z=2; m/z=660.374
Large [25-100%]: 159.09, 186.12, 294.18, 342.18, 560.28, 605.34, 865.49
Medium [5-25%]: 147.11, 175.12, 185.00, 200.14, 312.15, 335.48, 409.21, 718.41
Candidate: NVQIFLPVDFK (confident, 99%)
Molecular formula: C64H98N14O16
Theoretical neutral mass: 1318.7285 Da
Explained intensity: 68%
Precursor neutral mass: 1318.733 Da
Order taken from the database: N1-Q3, F5-L6, P7-V8
Ion assignments:
605.34  y5
186.12  a2
865.49  y7
342.18  b3
294.18  y2
409.21  y3
312.15  internal-PVD
147.11  y1

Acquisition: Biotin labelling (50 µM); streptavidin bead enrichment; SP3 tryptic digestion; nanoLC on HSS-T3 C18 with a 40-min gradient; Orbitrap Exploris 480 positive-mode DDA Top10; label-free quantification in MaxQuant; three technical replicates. Sample details: organism: Plasmodium falciparum; strain: NF54; extract: streptavidin pull-down of biotinylated proteins; method: nanoLC-MS/MS Orbitrap Exploris 480 DDA positive mode. Protease: trypsin. MS/MS fragmentation: HCD.